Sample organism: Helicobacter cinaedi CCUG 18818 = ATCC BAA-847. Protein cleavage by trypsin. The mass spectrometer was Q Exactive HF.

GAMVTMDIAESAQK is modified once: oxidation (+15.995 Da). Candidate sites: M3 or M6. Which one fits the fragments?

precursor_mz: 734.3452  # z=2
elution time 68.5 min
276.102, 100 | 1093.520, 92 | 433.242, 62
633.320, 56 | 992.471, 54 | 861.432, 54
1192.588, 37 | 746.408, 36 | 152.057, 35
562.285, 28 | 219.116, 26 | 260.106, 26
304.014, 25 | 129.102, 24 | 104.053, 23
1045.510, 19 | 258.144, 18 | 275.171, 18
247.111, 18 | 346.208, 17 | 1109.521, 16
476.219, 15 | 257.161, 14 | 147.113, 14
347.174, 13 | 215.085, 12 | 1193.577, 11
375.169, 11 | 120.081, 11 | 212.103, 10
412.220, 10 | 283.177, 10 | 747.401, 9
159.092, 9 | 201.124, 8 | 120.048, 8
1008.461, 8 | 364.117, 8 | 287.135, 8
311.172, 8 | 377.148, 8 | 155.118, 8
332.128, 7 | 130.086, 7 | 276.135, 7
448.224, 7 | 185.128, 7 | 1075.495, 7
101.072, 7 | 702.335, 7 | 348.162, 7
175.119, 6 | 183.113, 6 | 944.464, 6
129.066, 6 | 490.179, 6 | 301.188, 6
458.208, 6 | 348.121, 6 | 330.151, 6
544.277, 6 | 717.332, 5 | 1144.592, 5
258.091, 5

It sits on M3: GAM[Oxidation]VTMDIAESAQK. Putting the modification on M3 matches b3 at 276.102, y9 at 992.471 and y10 at 1093.520; putting it on M6 does not.

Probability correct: 99%
Peaks accounted for: 147.11 (y1 +K), 275.17 (y2 +Q), 346.21 (y3 +A), 433.24 (y4 +S), 562.29 (y5 +E), 633.32 (y6 +A), 746.41 (y7 +I), 861.43 (y8 +D), 992.47 (y9 +M), 1093.52 (y10 +T), 1192.59 (y11 +V), 129.07 (b2 +GA), 276.10 (b3 +M[Oxidation]), 375.17 (b4 +V), 476.22 (b5 +T), 129.10 (y1-H2O), 130.09 (y1-NH3), 257.16 (y2-H2O), 258.14 (y2-NH3), 544.28 (y5-H2O), 212.10 (b3-CH4SO), 258.09 (b3-H2O), 311.17 (b4-CH4SO), 412.22 (b5-CH4SO), 458.21 (b5-H2O), 101.07 (a2), 347.17 (a4), 448.22 (a5), 183.11 (int. VT-H2O), 185.13 (int. IA), 201.12 (int. VT), 219.12 (int. M[Oxidation]V-CO), 247.11 (int. M[Oxidation]V), 287.14 (int. SAQ), 348.12 (int. TMD), 104.05 (imm(M))